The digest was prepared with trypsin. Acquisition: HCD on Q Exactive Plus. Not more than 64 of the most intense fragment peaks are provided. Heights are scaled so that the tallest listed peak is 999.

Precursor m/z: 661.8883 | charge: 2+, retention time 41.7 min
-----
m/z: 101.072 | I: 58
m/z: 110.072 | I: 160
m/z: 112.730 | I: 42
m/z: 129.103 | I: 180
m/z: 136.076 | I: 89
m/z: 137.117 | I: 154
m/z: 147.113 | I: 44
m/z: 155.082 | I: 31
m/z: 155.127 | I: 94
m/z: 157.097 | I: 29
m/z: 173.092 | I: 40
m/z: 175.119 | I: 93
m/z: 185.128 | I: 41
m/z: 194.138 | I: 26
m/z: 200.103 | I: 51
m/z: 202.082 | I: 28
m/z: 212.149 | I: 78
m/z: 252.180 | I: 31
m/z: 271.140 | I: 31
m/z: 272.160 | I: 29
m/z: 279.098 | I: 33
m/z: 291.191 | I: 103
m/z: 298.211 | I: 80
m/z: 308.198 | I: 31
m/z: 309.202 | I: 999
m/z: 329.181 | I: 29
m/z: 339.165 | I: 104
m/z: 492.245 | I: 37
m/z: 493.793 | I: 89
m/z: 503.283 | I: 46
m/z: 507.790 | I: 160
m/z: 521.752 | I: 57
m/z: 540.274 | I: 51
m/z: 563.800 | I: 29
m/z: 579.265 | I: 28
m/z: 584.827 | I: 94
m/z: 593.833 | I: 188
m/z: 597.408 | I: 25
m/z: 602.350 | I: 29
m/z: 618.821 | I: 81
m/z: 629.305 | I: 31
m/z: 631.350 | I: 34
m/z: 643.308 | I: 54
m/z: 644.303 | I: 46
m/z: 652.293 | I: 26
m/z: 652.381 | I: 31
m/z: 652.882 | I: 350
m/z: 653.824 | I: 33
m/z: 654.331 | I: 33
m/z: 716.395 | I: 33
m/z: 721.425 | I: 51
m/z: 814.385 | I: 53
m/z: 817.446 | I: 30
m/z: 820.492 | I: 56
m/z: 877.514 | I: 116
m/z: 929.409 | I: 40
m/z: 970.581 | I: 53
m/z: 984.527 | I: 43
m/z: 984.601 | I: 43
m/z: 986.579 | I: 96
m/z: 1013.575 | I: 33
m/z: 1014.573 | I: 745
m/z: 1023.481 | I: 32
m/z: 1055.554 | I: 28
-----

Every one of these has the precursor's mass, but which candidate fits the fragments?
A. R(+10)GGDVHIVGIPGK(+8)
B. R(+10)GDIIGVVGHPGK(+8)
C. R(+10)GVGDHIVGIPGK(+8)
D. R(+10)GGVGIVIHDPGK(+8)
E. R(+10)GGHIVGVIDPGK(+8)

Answer: B
b and y ions matched: 6 for A, 13 for B, 6 for C, 6 for D and 6 for E.

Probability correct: 0.99
Fragment assignments: 110.072 [imm. H], 129.103 [int. GV-CO], 137.117 [y1-H2O], 155.082 [int. PG], 155.127 [y1], 157.097 [int. GV], 194.138 [y2-H2O], 212.149 [y2], 291.191 [y3-H2O], 309.202 [y3], 339.165 [b3], 503.283 [y5], 507.790 [b10++], 584.827 [b12++], 602.350 [y6], 652.882 [parent-H2O++], 721.425 [b7], 820.492 [b8], 877.514 [b9], 984.601 [y10], 986.579 [a10], 1014.573 [b10]